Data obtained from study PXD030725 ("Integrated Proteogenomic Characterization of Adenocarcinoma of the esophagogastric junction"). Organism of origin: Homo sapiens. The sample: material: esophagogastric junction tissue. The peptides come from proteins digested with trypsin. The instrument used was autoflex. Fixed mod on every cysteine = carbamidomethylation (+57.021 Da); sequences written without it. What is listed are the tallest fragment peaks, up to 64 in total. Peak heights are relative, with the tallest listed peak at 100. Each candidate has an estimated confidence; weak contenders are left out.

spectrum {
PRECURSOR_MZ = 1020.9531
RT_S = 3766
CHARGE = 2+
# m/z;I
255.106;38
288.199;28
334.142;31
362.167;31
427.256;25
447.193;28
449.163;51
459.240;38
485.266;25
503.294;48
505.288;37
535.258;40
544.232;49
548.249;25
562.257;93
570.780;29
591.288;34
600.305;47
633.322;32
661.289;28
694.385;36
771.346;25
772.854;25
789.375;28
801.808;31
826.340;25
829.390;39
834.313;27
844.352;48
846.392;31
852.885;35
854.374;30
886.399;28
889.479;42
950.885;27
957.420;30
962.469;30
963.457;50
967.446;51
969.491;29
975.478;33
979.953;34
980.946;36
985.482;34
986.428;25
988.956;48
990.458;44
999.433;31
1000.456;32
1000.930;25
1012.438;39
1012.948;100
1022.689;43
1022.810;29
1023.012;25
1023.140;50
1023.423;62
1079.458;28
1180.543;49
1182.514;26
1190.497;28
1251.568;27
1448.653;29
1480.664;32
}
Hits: {"M[+15.9949]VSDINNAW[+31.9898]GCLEQVEK": "less likely, 35%"}
Measured neutral mass: 2039.892 Da
Peak labels: 562.257 b5, 449.163 b4, 1180.543 y9, 844.352 b8-NH3, 988.956 p-CH4SO++, 1012.438 p-NH3++, 334.142 b3, 962.469 y8, 854.374 y14++, 1079.458 b9, 1251.568 y10, 485.266 y4-H2O